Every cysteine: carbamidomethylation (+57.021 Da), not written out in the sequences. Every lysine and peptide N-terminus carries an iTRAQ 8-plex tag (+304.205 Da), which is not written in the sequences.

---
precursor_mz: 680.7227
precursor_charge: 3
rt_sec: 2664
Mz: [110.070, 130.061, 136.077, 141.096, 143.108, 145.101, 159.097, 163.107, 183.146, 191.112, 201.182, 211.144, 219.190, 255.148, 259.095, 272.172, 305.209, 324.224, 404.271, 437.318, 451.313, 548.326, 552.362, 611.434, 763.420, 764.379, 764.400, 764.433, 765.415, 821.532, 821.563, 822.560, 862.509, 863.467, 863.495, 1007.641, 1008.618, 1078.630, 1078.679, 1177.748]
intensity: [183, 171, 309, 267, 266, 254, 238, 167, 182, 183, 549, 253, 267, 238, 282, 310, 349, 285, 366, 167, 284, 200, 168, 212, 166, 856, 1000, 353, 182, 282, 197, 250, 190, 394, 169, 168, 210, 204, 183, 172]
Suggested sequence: VGSTDVVAGEPLLLLPR
Conf.: almost certain, 99%
PTMs: only the fixed ones
Theoretical neutral mass: 2039.1933 Da
Precursor mass error: -23.1 ppm
Matched intensity: 28%
Cleavages seen: 8 of 16
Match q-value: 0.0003
Order not shown by the fragments: V1-S3, T4-D5, G9-E10, P11-L12, P16-R17
Peak identities: 255.148 -> y2-NH3; 272.172 -> y2; 548.326 -> b3; 611.434 -> y5; 764.400 -> b5; 821.563 -> y7; 863.467 -> b6; 1007.641 -> y9; 1078.679 -> y10; 1177.748 -> y11

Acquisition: Sample from Arachis hypogaea. Sample details: run type: fraction series; material: shell; extract: high-pH reversed-phase peptide fraction; itraq channels: mixed treatment conditions. Protease: trypsin. Run on TripleTOF 5600.